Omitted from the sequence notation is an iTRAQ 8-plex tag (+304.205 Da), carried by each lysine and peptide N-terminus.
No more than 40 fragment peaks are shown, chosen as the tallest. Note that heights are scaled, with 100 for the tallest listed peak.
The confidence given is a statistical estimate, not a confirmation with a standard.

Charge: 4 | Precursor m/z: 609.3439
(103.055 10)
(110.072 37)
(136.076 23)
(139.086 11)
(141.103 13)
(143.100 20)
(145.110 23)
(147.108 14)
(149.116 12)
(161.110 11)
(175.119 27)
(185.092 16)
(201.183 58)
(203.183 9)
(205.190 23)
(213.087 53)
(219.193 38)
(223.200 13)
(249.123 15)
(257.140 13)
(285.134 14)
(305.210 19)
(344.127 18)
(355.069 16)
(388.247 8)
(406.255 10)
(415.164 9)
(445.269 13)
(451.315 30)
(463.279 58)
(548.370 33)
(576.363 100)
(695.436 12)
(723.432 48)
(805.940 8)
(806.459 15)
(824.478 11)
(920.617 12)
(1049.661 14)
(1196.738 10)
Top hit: TGLFTPDMAFETIVKR (0.99)
Mods: only the fixed ones | Molecular formula: C97[13C]14H180N26[15N]2O30S | Calculated mass: 2433.3551 Da | Precursor error: -3.5 ppm | Share of listed intensity explained: 56% | Order taken from the database: P6-A9, T12-K15
Fragment matches:
y1 175.119
y5 920.617
y6 1049.661
y7 1196.738
y11^2+ 805.940
b1 406.255
b2 463.279
b3 576.363
b4 723.432
b5 824.478
b2-H2O 445.269
b5-H2O 806.459
a3 548.370
a4 695.436
int(PD-CO) 185.092
int(PD) 213.087
int(FT) 249.123
int(PDM) 344.127
int(PDMA) 415.164
whole tag 305.210

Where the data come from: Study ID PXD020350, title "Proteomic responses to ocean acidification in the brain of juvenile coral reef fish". organism=Acanthochromis polyacanthus. Sample conditions: material: whole brain; time: juvenile, 5 weeks old; extract: protein, tryptic peptides, SCX fractionated; mixed channels: control and elevated CO2 (short-term, long-term, inter-generational) for sensitive and tolerant parental phenotypes. Proteins were subjected to digestion with trypsin. Which instrument? Q Exactive HF.